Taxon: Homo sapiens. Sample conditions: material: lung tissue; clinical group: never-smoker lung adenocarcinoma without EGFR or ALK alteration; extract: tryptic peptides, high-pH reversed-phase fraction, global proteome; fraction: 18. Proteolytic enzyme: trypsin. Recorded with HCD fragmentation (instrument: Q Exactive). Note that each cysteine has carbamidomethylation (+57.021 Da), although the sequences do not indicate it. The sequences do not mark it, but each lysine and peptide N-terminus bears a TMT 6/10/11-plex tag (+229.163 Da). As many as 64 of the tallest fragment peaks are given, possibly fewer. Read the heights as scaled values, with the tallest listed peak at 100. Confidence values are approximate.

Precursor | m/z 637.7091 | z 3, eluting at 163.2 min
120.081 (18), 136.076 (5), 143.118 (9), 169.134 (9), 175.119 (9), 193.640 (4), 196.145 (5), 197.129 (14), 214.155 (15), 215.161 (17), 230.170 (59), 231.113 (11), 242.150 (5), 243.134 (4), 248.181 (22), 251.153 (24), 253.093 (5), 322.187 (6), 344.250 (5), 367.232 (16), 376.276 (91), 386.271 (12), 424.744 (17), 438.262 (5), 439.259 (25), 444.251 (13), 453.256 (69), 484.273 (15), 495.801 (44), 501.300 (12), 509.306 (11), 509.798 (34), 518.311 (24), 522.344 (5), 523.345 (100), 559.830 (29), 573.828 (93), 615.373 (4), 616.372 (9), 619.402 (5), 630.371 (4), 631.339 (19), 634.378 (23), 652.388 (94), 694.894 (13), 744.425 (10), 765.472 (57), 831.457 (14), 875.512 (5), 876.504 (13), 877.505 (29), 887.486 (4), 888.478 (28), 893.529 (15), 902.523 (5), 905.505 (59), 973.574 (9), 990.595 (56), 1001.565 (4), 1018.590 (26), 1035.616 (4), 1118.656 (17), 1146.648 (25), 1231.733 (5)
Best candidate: RDFLSGIQIEFK
P(correct): 99%
Cleavages seen: 9 of 11 | From protein: Intermembrane lipid transfer protein VPS13C (VPS13C, Q709C8) | Protein's organism: Homo sapiens | Order not shown by the fragments: F3-S5
Interpreted peaks: {"Imm-F": 120.081, "b1^2+": 193.640, "cleaved tag": 230.170, "b2-H2O^2+": 242.150, "int IE": 243.134, "b2^2+": 251.153, "y1": 376.276, "b1": 386.271, "b5^2+": 424.744, "y5-H2O^2+": 438.262, "b6-H2O^2+": 444.251, "b6^2+": 453.256, "b2-NH3": 484.273, "b2": 501.300, "b7^2+": 509.798, "y2": 523.345, "b8^2+": 573.828, "b9^2+": 630.371, "b3-NH3": 631.339, "y3-H2O": 634.378, "y3": 652.388, "b10^2+": 694.894, "b4-NH3": 744.425, "y4": 765.472, "b5-NH3": 831.457, "y5-H2O": 875.512, "y5-NH3": 876.504, "a6": 877.505, "b6-NH3": 888.478, "y5": 893.529, "b6": 905.505, "a7": 990.595, "b7-NH3": 1001.565, "b7": 1018.590, "a8": 1118.656, "b8": 1146.648}